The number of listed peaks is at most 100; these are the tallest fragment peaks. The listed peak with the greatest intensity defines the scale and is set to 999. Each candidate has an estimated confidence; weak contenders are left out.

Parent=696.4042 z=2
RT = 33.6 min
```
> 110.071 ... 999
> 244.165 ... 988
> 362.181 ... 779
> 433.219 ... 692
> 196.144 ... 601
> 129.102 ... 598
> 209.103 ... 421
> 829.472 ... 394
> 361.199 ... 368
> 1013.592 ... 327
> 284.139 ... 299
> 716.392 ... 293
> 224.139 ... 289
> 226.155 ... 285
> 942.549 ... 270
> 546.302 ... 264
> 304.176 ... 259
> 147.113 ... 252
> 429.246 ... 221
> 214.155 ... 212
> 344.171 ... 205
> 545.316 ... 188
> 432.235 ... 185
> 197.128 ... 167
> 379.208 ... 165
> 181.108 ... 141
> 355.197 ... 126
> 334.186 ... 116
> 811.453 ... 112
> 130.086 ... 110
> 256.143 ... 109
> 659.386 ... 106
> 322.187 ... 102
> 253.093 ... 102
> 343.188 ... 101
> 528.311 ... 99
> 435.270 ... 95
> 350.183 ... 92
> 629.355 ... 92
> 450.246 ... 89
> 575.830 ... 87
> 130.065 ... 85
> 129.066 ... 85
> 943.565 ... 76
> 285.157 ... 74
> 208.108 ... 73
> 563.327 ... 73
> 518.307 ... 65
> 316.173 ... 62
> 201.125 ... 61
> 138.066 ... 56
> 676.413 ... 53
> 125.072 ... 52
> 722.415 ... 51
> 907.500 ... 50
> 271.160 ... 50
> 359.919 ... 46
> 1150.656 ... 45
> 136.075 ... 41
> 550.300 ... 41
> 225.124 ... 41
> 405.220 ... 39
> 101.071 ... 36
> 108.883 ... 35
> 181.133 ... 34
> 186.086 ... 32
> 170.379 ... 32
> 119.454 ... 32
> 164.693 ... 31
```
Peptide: QIHALLSTVGQPK
Probability: 50%
Runners-up: QIHALISTVGQPK (50%)
Mass alone cannot separate the I and L versions.
Peak annotations, assuming the first:
y1 +K	147.113
y2 +P	244.165
y4 +GQ	429.246
y5 +V	528.311
y6 +T	629.355
y7 +S	716.392
y8 +L	829.472
y9 +L	942.549
y10 +A	1013.592
y11 +H	1150.656
y11²⁺	575.830
b3 +QIH	379.208
b4 +A	450.246
b5 +L	563.327
b6 +L	676.413
y1-H2O	129.102
y1-NH3	130.086
y2-H2O	226.155
y3-NH3	355.197
y7-NH3²⁺	350.183
b2-H2O	224.139
b2-NH3	225.124
b3-H2O	361.199
b3-NH3	362.181
b4-H2O	432.235
b4-NH3	433.219
b5-H2O	545.316
b5-NH3	546.302
b6-NH3	659.386
a1	101.071
a2	214.155
int. HA-CO	181.108
int. GQ	186.086
int. LS	201.125
int. HA	209.103
int. VGQ	285.157
int. IHA	322.187
int. IHAL	435.270
Imm-H	110.071

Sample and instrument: The sample is from Priestia megaterium NBRC 15308 = ATCC 14581. The study examines the expression of two isoleucyl-tRNA synthetase genes (ileS1, constitutive; ileS2, stress-induced and conferring mupirocin resistance) in Priestia megaterium. Cells were grown under control conditions and with mupirocin, and their proteomes were analysed. The sample: strain: NBRC 15308 (ATCC 14581). Enzymatic digestion was performed using trypsin. Instrument = Q Exactive.